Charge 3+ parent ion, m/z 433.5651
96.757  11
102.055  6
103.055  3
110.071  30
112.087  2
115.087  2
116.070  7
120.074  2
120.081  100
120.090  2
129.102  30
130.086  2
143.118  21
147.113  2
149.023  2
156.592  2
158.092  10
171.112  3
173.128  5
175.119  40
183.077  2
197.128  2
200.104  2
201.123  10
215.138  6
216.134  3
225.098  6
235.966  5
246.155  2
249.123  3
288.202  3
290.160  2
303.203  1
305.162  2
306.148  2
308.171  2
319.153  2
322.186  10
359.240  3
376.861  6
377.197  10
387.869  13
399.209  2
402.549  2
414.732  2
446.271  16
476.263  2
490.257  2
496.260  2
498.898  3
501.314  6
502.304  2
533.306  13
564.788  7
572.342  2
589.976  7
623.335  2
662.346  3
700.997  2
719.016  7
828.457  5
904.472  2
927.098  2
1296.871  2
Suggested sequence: GLHSKNESSALR
Confidence: 99%
Runners-up: none in contention
Elemental formula: C53H91N19O19
Intensity explained: 36%
Protein match: Staphylococcal nuclease domain-containing protein 1 (TRIADDRAFT_49990, B3RRQ5)
Measured neutral mass: 1297.673 Da
Peak annotations:
102.055  imm. E
110.071  imm. H
112.087  imm. R-NH3
143.118  a2
158.092  y1-NH3
171.112  b2
175.119  y1
288.202  y2
290.160  b3-H2O
308.171  b3
359.240  y3
376.861  y10(3+)
446.271  y4
496.260  y9(2+)
533.306  y5
564.788  y10(2+)
662.346  y6

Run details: The biological material was derived from Trichoplax sp. H2. Conditions of this sample: material: whole animals. Protease used: trypsin. Instrument: Q Exactive (fragmentation by HCD).